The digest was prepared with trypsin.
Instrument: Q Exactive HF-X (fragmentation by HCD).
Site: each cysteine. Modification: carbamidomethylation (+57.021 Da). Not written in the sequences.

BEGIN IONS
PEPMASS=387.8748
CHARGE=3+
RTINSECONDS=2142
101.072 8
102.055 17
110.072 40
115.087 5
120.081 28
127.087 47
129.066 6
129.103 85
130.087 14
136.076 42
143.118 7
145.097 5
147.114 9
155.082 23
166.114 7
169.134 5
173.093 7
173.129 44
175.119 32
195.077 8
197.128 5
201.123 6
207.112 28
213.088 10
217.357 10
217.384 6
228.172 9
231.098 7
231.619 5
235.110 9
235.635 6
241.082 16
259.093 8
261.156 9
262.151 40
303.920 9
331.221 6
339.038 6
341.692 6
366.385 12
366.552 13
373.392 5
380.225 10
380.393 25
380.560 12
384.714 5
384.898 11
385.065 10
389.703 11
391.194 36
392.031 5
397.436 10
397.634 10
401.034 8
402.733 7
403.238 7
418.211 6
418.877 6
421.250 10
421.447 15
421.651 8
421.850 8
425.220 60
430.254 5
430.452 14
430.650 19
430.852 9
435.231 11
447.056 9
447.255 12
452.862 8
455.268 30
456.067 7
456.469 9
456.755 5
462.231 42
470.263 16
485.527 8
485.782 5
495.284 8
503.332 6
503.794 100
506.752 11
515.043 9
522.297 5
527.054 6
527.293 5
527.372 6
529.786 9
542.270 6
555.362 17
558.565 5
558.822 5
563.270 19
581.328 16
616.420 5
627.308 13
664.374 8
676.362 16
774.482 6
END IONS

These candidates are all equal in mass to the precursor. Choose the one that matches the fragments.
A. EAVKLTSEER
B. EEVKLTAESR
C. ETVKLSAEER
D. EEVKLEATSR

Result: B, EEVKLTAESR.

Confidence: 0.99
Assigned peaks: 102.055 a1, 175.119 y1, 231.098 a2, 231.619 y4 2+, 241.082 b2-H2O, 259.093 b2, 262.151 y2, 341.692 b6-H2O 2+, 391.194 y3, 402.733 y7 2+, 462.231 y4, 581.328 b5-H2O, 676.362 y6